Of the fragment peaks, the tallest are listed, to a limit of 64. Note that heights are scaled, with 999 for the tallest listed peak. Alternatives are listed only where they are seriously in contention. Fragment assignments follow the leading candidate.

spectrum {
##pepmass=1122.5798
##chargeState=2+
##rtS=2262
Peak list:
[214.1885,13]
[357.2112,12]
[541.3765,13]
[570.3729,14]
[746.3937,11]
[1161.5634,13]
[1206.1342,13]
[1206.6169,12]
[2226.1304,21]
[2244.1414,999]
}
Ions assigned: [(746.3937, "y6"), (357.2112, "b3 +KID"), (214.1885, "a2"), (2244.1414, "parent")]
Ranking:
- KIDLVESEGILDADHYGLEK, 60%

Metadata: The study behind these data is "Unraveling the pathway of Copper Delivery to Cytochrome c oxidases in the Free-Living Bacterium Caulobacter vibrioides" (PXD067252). Organism(s): Caulobacter vibrioides NA1000. Recorded for this sample: strain: NA1000; material: whole cells. Digestion enzyme: trypsin. Instrument used: timsTOF Pro.